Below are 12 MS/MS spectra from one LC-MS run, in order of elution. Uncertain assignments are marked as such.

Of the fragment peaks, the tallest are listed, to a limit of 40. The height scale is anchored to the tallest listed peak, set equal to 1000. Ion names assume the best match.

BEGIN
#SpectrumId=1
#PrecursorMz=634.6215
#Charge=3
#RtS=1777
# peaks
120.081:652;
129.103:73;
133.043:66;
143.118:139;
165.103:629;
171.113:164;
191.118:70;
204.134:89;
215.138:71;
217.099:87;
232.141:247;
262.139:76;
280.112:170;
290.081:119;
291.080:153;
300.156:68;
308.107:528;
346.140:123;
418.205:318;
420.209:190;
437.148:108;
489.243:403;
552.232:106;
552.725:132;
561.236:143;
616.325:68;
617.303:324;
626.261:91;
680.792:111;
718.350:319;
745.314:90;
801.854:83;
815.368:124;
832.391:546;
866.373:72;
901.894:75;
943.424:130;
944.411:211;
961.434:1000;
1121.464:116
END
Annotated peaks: 129.103 is y1-H2O | 143.118 is a2 | 171.113 is b2 | 300.156 is b3 | 680.792 is y13^2+ | 745.314 is y14^2+ | 801.854 is y15^2+ | 866.373 is y16^2+ | 901.894 is y17^2+
Call: VAELESQGAHDSSSENNK
Conf.: 90%
Other possibilities: -
Formula: C75H120N24O34; Monoisotopic mass: 1900.8399 Da; Matched intensity: 11%; Order not shown by the fragments: S6-K18
Looks chimeric with: FC[+57.0215]ENTQAGEGR (2+, m/z 634.77): 232.141 is y2 | 308.107 is b2 | 418.205 is y4 | 437.148 is b3 | 489.243 is y5 | 617.303 is y6 | 718.350 is y7 | 832.391 is y8 | 961.434 is y9 | 1121.464 is y10

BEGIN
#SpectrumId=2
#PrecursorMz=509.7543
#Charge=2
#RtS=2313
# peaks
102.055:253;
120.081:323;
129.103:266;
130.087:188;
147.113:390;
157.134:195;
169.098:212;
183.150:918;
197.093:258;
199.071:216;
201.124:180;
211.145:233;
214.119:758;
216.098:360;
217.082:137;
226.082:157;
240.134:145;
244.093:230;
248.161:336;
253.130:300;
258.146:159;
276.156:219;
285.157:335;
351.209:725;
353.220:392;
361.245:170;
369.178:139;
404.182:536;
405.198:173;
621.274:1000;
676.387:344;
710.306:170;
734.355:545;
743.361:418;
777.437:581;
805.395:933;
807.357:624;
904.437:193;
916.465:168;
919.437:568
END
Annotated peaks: 102.055 is immonium E | 129.103 is y1-H2O | 130.087 is y1-NH3 | 147.113 is y1 | 197.093 is b2-NH3 | 199.071 is internal SE-H2O | 201.124 is internal LS | 214.119 is b2 | 217.082 is internal SE | 258.146 is y2-H2O | 276.156 is y2 | 285.157 is b3 | 405.198 is y3 | 621.274 is y5 | 734.355 is y6 | 743.361 is b7 | 805.395 is y7 | 919.437 is y8
Call: VNALSEEEK
Conf.: 99%
Other possibilities: -
Formula: C42H71N11O18; Monoisotopic mass: 1017.4979 Da; Matched intensity: 48%; Order not shown by the fragments: S5-E6

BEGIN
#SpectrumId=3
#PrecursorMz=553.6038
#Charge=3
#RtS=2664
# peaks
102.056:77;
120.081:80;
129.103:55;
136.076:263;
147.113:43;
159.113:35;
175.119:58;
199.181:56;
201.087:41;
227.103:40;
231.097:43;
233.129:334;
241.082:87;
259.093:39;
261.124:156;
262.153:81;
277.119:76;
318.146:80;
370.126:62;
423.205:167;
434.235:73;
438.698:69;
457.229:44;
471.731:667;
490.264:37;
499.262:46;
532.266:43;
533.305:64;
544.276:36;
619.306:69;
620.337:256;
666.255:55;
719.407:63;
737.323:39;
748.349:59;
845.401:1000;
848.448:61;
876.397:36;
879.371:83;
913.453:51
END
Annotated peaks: 102.056 is immonium E | 129.103 is y1-H2O | 147.113 is y1 | 499.262 is b4 | 748.349 is b13-NH3^2+
Call: RDVQENDEEAVQVK
Conf.: 60%
Other possibilities: TPPAESLSQENSAAEK (confidence 15%)

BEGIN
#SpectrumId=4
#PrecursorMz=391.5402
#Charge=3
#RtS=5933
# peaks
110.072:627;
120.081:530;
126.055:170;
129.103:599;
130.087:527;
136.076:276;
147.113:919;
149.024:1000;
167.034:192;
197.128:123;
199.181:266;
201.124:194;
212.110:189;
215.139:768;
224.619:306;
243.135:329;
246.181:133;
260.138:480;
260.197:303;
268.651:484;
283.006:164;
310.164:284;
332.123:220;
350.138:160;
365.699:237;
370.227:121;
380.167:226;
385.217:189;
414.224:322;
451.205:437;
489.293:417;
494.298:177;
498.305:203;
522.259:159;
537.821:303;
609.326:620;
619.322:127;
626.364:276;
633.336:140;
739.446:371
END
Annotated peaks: 110.072 is immonium H | 120.081 is immonium F | 129.103 is y1-H2O | 130.087 is y1-NH3 | 147.113 is y1 | 260.197 is y2 | 332.123 is internal DSF-H2O | 350.138 is internal DSF | 380.167 is b4 | 451.205 is b5 | 494.298 is y4 | 609.326 is y5
Call: AGHNALDSFLK
Conf.: 99%
Other possibilities: -
Formula: C52H81N15O16; Monoisotopic mass: 1171.5986 Da; Matched intensity: 39%; Order not shown by the fragments: A1-N4, S8-F9

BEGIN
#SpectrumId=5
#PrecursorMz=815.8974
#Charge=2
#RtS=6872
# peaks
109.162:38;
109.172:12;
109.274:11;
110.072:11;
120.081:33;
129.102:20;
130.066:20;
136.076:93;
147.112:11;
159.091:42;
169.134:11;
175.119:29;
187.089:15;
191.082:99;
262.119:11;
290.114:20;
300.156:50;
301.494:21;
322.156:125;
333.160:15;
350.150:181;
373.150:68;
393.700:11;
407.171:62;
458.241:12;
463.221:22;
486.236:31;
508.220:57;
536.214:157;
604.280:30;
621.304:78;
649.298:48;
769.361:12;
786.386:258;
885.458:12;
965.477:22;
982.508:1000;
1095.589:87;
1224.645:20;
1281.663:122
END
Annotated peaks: 136.076 is immonium Y | 159.091 is immonium W | 175.119 is y1 | 300.156 is internal GEI | 322.156 is a2 | 350.150 is b2 | 373.150 is internal WGE | 393.700 is y7^2+ | 407.171 is b3 | 486.236 is internal WGEI | 508.220 is a4 | 536.214 is b4 | 621.304 is a5 | 649.298 is b5 | 769.361 is y7-NH3 | 786.386 is y7 | 885.458 is y8 | 965.477 is y9-NH3 | 982.508 is y9 | 1095.589 is y10 | 1224.645 is y11 | 1281.663 is y12
Call: YWGEIPVPSNQANR
Conf.: 90%
Other possibilities: -
Formula: C73H107N21O22; Monoisotopic mass: 1629.7900 Da; Matched intensity: 86%; Order not shown by the fragments: Y1-W2, P8-N13

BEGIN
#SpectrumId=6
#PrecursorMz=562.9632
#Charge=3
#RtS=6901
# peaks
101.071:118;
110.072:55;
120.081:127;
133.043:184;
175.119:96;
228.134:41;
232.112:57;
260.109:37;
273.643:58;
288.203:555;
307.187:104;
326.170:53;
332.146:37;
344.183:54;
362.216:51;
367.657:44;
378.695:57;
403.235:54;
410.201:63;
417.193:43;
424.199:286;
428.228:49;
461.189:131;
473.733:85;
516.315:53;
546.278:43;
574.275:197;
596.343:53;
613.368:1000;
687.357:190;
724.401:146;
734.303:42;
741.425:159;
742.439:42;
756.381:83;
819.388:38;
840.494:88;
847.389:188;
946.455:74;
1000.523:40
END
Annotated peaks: 101.071 is immonium Q | 110.072 is immonium H | 133.043 is immonium C(cam) | 175.119 is y1 | 228.134 is internal VQ | 232.112 is internal C[+57.0215]V-CO | 260.109 is internal C[+57.0215]V | 288.203 is y2 | 307.187 is y5^2+ | 326.170 is internal PLD | 332.146 is b3 | 344.183 is b6^2+ | 403.235 is y3 | 424.199 is b7^2+ | 461.189 is b4 | 473.733 is b8^2+ | 516.315 is y4 | 546.278 is a5 | 574.275 is b5 | 596.343 is y5-NH3 | 613.368 is y5 | 687.357 is b6 | 724.401 is y6-NH3 | 741.425 is y6 | 819.388 is a7 | 840.494 is y7 | 847.389 is b7 | 946.455 is b8 | 1000.523 is y8
Call: GHHEILC[+57.0215]VQPLDLR
Conf.: 99%
Other possibilities: -
Formula: C73H119N23O21S; Monoisotopic mass: 1685.8672 Da; Matched intensity: 87%; Order not shown by the fragments: G1-H3

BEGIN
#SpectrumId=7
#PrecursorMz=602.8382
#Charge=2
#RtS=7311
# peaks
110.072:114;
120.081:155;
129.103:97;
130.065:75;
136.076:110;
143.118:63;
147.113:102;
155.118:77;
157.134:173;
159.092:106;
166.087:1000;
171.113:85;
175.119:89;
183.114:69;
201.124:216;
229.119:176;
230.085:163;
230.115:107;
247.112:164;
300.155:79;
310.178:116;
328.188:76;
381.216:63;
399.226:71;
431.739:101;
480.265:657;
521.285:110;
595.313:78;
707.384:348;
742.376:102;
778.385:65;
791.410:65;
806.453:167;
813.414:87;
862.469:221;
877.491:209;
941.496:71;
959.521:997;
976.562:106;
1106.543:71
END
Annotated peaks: 120.081 is immonium F | 143.118 is internal VA-CO | 171.113 is internal VA | 175.119 is y1 | 201.124 is a2 | 229.119 is b2 | 310.178 is b3-H2O | 328.188 is b3 | 381.216 is b4-H2O | 399.226 is b4 | 480.265 is y10-NH3^2+ | 521.285 is y5 | 707.384 is y7 | 806.453 is y8 | 877.491 is y9 | 976.562 is y10
Call: EVVAVSVAGAFR
Conf.: 99%
Other possibilities: -
Formula: C54H89N15O16; Monoisotopic mass: 1203.6612 Da; Matched intensity: 39%; Order not shown by the fragments: E1-V2, S6-V7, A8-F11

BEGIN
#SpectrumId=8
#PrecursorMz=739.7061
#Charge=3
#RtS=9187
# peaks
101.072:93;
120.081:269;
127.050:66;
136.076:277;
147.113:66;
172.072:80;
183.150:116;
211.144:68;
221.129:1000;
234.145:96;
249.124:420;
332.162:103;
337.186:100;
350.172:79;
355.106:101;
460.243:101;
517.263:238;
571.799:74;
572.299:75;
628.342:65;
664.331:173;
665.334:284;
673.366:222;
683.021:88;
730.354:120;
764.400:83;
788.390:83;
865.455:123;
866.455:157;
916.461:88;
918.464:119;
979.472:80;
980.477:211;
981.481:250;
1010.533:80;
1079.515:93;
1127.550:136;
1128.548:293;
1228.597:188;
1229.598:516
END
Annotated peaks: 101.072 is immonium Q | 136.076 is immonium Y | 147.113 is y1 | 172.072 is b2 | 337.186 is y6^2+ | 673.366 is y6 | 788.390 is y7 | 916.461 is y8 | 918.464 is y16^2+ | 1079.515 is y9
Call: GNPLSQDILSLYQDPDGTRK
Conf.: 90%
Other possibilities: -
Formula: C95H153N27O34; Monoisotopic mass: 2216.1073 Da; Matched intensity: 18%; Order not shown by the fragments: G1-N2, P3-L4, S5-L11, P15-R19
Looks chimeric with: TFTFDTVFGPESK (2+, m/z 738.36): 234.145 is y2 | 249.124 is b2 | 350.172 is b3 | 460.243 is y4 | 517.263 is y5 | 664.331 is y6 | 979.472 is y9

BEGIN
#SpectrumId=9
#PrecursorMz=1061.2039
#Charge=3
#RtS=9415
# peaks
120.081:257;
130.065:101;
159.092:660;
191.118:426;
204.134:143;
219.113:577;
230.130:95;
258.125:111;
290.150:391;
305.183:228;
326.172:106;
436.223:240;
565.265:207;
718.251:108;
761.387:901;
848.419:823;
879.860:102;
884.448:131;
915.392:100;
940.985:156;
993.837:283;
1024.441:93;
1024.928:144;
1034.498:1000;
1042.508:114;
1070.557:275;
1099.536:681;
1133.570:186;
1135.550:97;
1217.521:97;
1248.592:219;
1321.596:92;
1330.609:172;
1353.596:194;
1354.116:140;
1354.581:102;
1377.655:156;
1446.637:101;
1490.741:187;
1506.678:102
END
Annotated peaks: 159.092 is immonium W | 993.837 is y27^3+ | 1042.508 is b10 | 1070.557 is y19^2+ | 1099.536 is y10
Call: TTPEGSELNIPHVVAWTHIPEETSVPQGR
Conf.: 60%
Other possibilities: -
Looks chimeric with: AFAWGM[+15.9949]GTNHQLGTGEEEDVWSPVEMTGK (3+, m/z 1060.80): 204.134 is y2 | 219.113 is b2 | 290.150 is b3 | 305.183 is y3 | 436.223 is y4 | 565.265 is y5 | 761.387 is y7 | 848.419 is y8 | 1034.498 is y9 | 1133.570 is y10 | 1217.521 is b11 | 1248.592 is y11 | 1506.678 is y13

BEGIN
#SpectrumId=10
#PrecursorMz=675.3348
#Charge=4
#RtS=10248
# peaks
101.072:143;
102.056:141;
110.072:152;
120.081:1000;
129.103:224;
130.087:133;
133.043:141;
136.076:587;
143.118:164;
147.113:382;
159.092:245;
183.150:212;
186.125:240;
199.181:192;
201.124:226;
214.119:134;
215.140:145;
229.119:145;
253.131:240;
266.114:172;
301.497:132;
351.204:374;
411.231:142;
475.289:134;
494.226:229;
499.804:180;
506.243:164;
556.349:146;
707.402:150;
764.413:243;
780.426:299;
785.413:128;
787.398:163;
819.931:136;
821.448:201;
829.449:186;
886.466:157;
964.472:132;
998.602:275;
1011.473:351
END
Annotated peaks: 101.072 is immonium Q | 102.056 is a1 | 129.103 is y1-H2O | 130.087 is y1-NH3 | 133.043 is immonium C(cam) | 147.113 is y1 | 159.092 is immonium W | 266.114 is b3-H2O | 494.226 is b5-H2O | 499.804 is y9^2+ | 556.349 is y10^2+ | 764.413 is y13^2+ | 819.931 is y14-NH3^2+ | 998.602 is y9
Call: EGPIDLGSC[+57.0215]NQDDWISAVRPVIEK
Conf.: 60%
Other possibilities: -

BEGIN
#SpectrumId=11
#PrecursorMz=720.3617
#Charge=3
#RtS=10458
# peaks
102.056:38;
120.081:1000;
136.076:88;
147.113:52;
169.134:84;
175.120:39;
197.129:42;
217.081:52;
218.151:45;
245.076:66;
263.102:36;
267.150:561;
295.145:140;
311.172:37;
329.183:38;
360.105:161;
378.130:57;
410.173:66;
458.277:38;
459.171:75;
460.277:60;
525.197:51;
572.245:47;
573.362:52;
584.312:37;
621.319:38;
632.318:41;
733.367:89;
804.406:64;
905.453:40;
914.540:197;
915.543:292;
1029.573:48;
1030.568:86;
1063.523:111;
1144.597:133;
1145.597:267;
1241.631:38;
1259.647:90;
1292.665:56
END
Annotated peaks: 102.056 is immonium E | 120.081 is immonium F | 136.076 is immonium Y | 169.134 is internal PV-CO | 175.120 is y1 | 197.129 is internal PV | 217.081 is a2 | 245.076 is b2 | 311.172 is internal LQS-H2O | 329.183 is internal LQS | 360.105 is b3 | 459.171 is b4 | 621.319 is y11-H2O^2+ | 632.318 is y4 | 733.367 is y5 | 804.406 is y6 | 905.453 is y7 | 1063.523 is y9 | 1241.631 is y11-H2O | 1259.647 is y11
Call: DEDVLQSLPVGTTATFYFR
Conf.: 99%
Other possibilities: -
Formula: C98H147N23O32; Monoisotopic mass: 2158.0582 Da; Matched intensity: 49%; Order not shown by the fragments: D1-E2, L5-L8, P9-V10, G11-T12, F16-F18

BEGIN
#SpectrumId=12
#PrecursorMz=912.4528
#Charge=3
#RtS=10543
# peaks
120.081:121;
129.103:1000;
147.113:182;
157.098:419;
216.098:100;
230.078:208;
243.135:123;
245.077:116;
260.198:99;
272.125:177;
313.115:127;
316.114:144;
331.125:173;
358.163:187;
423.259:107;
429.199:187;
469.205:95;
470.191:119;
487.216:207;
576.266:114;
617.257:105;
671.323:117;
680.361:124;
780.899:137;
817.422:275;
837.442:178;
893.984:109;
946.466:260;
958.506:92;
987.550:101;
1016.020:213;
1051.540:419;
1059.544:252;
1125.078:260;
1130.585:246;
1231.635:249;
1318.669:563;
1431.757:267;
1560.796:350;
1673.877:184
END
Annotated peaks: 120.081 is immonium F | 129.103 is a2 | 147.113 is y1 | 157.098 is b2 | 216.098 is internal NT | 230.078 is internal DN | 243.135 is internal EL | 245.077 is internal DE | 260.198 is y2 | 272.125 is b3 | 313.115 is internal DNT-H2O | 316.114 is internal ADE | 331.125 is internal DNT | 358.163 is internal DEL | 423.259 is y3 | 429.199 is internal ADEL | 469.205 is b5-H2O | 470.191 is b5-NH3 | 487.216 is b5 | 617.257 is b6-NH3 | 680.361 is y5 | 780.899 is y13^2+ | 817.422 is y6 | 837.442 is y14^2+ | 893.984 is y15^2+ | 946.466 is y7 | 958.506 is y16^2+ | 1016.020 is y17^2+ | 1051.540 is y18^2+ | 1059.544 is y8 | 1125.078 is y19^2+ | 1130.585 is y9 | 1231.635 is y10 | 1318.669 is y11 | 1431.757 is y12 | 1560.796 is y13 | 1673.877 is y14
Call: GVDNTFADELIELSTALEHQEYIK
Conf.: 99%
Other possibilities: -
Formula: C121H187N29O43; Monoisotopic mass: 2734.3338 Da; Matched intensity: 96%; Order not shown by the fragments: G1-V2, N4-T5, Q20-E21

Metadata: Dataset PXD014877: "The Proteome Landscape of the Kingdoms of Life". Automated in-StageTip (PreOmics iST) lysis, reduction and alkylation at 95 °C, trypsin/LysC digestion; eukaryotic peptides fractionated into 8 high-pH reversed-phase fractions; nanoLC on uPAC micropillar columns, label-free DDA on Q Exactive HF-X. Experimental condition: organism: Gallus gallus; fraction: high-pH fraction 7. Proteins were cut into peptides with trypsin. Fragmentation mode: HCD.